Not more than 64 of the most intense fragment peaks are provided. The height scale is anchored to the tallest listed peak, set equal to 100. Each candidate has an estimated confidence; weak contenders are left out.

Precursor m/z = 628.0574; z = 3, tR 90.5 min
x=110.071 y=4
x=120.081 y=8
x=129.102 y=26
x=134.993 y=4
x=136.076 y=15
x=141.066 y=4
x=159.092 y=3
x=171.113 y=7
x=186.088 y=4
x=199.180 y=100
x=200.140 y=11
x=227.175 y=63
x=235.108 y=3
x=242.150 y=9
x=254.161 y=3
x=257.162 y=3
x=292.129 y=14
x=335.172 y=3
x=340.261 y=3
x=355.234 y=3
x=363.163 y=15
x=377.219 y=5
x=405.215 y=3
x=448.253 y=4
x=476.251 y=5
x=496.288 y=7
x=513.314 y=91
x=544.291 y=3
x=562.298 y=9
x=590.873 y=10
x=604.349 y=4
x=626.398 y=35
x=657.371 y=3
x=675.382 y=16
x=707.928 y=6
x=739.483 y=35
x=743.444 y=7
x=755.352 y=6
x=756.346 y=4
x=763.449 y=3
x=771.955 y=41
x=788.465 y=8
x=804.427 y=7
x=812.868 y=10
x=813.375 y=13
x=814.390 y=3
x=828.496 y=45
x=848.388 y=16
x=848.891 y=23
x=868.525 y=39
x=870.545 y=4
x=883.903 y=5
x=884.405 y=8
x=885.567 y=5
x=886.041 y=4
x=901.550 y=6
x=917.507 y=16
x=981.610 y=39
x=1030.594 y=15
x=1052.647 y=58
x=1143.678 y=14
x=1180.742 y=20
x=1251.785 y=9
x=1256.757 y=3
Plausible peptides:
  LLIGAYAKALEIIPRQL, probability 0.99
Backbone bonds with an ion: 12 of 16; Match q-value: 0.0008; Protein: T-complex protein 1 subunit eta (CCT7, Q99832); Order not fixed by the main ion series: P14-L17
Annotated peaks:
x=110.071 y=4 ?
x=120.081 y=8 ?
x=129.102 y=26 ?
x=134.993 y=4 ?
x=136.076 y=15 imm(Y)
x=141.066 y=4 ?
x=159.092 y=3 ?
x=171.113 y=7 IG internal
x=186.088 y=4 ?
x=199.180 y=100 a2
x=200.140 y=11 AK internal
x=227.175 y=63 b2
x=235.108 y=3 AY internal
x=242.150 y=9 y2-H2O
x=254.161 y=3 PR internal
x=257.162 y=3 y4²⁺
x=292.129 y=14 GAY internal
x=335.172 y=3 ?
x=340.261 y=3 b3
x=355.234 y=3 LIGA internal
x=363.163 y=15 ?
x=377.219 y=5 ?
x=405.215 y=3 IGAY internal
x=448.253 y=4 ?
x=476.251 y=5 ?
x=496.288 y=7 y4-NH3
x=513.314 y=91 y4
x=544.291 y=3 ?
x=562.298 y=9 ?
x=590.873 y=10 y10²⁺
x=604.349 y=4 ?
x=626.398 y=35 y5
x=657.371 y=3 ?
x=675.382 y=16 ?
x=707.928 y=6 y12²⁺
x=739.483 y=35 y6
x=743.444 y=7 y13²⁺
x=755.352 y=6 ?
x=756.346 y=4 ?
x=763.449 y=3 ?
x=771.955 y=41 y14²⁺
x=788.465 y=8 ?
x=804.427 y=7 ?
x=812.868 y=10 ?
x=813.375 y=13 ?
x=814.390 y=3 ?
x=828.496 y=45 y15²⁺
x=848.388 y=16 ?
x=848.891 y=23 ?
x=868.525 y=39 y7
x=870.545 y=4 ?
x=883.903 y=5 ?
x=884.405 y=8 ?
x=885.567 y=5 ?
x=886.041 y=4 ?
x=901.550 y=6 b9
x=917.507 y=16 ?
x=981.610 y=39 y8
x=1030.594 y=15 ?
x=1052.647 y=58 y9
x=1143.678 y=14 b11
x=1180.742 y=20 y10
x=1251.785 y=9 y11
x=1256.757 y=3 b12

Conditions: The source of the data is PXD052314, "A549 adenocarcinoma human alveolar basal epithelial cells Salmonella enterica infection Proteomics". Species in the dataset: Escherichia coli and Homo sapiens. Protease digestion: not performed. MS2 spectra: HCD, acquired on Orbitrap Exploris 480.